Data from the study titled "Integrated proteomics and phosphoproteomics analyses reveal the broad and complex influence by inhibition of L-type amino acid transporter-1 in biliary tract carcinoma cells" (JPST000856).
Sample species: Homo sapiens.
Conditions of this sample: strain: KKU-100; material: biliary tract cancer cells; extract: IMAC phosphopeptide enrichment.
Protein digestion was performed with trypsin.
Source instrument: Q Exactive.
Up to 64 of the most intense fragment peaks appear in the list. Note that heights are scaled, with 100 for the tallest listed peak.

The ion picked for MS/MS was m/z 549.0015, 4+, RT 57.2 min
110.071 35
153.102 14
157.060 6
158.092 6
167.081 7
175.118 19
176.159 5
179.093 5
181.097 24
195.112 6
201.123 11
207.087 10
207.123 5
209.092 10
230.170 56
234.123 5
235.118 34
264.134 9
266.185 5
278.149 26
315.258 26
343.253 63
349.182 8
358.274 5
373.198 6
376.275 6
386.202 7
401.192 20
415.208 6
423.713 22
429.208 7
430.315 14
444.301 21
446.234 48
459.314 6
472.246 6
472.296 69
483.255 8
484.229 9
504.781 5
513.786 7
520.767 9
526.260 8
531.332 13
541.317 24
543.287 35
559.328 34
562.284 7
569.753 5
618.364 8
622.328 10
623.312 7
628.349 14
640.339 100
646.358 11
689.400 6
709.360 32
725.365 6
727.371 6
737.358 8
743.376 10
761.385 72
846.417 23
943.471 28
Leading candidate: [TMT6plex]-LESSDLT[Phospho]PPHS[Phospho]PPPSSR - 0.99
Modifications: a TMT 6/10/11-plex tag on the N-terminus, phosphorylation on T7 and phosphorylation on S11
Precursor mass error: +0.6 ppm
Bond coverage: 11 of 16
Protein's organism: Homo sapiens
Neutral mass: 2191.977 Da
Order not shown by the fragments: L6-T7, P8-S11
Peak labels:
mz,ion
110.071,imm(H)
158.092,y1-NH3
175.118,y1
195.112,int PP
207.123,int PH-CO
230.170,intact tag
235.118,int PH
315.258,a1
343.253,b1
349.182,y3
423.713,y8-H3PO4++
429.208,y4-NH3
444.301,a2
446.234,y4
472.296,b2
520.767,y10-H3PO4++
526.260,y5-NH3
531.332,a3
541.317,b3-H2O
543.287,y5
559.328,b3
569.753,y10++
618.364,a4
622.328,y6-H2O
623.312,y6-NH3
628.349,b4-H2O
640.339,y6
646.358,b4
709.360,y7-H3PO4
743.376,b5-H2O
761.385,b5
846.417,y8-H3PO4
943.471,y9-H3PO4